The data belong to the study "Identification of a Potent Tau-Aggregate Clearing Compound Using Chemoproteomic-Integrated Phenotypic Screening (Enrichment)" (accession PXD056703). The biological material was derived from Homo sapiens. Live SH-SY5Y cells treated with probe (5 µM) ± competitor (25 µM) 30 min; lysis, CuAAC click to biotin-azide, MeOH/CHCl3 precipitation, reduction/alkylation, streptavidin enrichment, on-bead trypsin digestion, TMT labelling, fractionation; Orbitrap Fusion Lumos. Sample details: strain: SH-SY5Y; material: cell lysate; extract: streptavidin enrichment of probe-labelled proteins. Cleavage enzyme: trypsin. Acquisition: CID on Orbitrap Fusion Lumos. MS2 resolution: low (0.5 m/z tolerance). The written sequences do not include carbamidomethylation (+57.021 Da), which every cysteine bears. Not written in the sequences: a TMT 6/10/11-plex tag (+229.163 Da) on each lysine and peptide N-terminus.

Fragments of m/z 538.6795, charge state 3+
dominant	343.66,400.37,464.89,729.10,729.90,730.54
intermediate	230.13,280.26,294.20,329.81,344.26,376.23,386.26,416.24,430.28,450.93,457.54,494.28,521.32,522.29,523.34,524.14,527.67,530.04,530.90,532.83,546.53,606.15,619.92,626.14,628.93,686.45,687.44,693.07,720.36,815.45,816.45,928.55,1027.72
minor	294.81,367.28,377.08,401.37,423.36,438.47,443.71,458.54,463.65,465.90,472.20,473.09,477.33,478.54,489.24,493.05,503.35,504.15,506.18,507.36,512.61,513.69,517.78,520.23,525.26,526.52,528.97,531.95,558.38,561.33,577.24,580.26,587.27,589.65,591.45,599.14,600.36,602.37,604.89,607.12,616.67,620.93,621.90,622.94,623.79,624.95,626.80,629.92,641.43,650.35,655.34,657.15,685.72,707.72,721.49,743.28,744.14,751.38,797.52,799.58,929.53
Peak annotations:
- 376.23: y1
- 523.34: y2
- 815.45: y4
- 928.55: y5
- 294.20: b1++
- 799.58: b3
- 400.37: b3++
- 546.53: b5++
- 619.92: b6++
- 343.66: y3++ or b2++
- 464.89: y5++ or b4++
- 686.45: y3 or b2
- 532.83: parent-H2O+++
- 377.08: y1 iso1
- 816.45: y4 iso1
- 929.53: y5 iso1
Best hit: KVIEYFK [very strong]
Mods: only the fixed ones | Molecular formula: C70[13C]12H131N12[15N]3O17 | Calculated mass: 1613.0161 Da | Explained intensity: 33% | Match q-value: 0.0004 | Order not fixed by the main ion series: E4-Y5